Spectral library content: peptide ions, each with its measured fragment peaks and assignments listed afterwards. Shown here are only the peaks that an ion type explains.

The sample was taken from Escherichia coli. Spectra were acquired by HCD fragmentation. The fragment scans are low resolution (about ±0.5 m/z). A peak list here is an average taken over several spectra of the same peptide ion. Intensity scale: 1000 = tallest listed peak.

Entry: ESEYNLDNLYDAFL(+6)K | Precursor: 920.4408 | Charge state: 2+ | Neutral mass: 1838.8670
MZ & I(rel) & assignment \\
266.19 & 534 & y2 \\
413.32 & 516 & y3 \\
599.35 & 486 & y5 \\
606.23 & 135 & b5-NH3 \\
718.32 & 139 & b6-H2O \\
762.48 & 510 & y6 \\
875.55 & 201 & y7 \\
989.57 & 508 & y8 \\
990.61 & 103 & y8 isotope \\
1104.64 & 1000 & y9 \\
1105.64 & 389 & y9 isotope \\
1217.70 & 417 & y10 \\
1218.73 & 223 & y10 isotope \\
1331.73 & 401 & y11 \\
1332.74 & 221 & y11 isotope \\
1494.75 & 250 & y12 \\
How sure: 99%

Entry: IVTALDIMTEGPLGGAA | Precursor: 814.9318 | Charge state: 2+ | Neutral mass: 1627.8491
MZ & I(rel) & assignment \\
213.20 & 711 & b2 \\
275.11 & 433 & y4 \\
314.16 & 688 & b3 \\
367.32 & 545 & b4-H2O \\
385.19 & 470 & b4 \\
485.34 & 706 & y6 \\
498.35 & 468 & b5 \\
542.37 & 1000 & y7 \\
613.45 & 724 & b6 \\
726.55 & 931 & b7 \\
772.36 & 808 & y9 \\
857.54 & 460 & b8 \\
How sure: 99%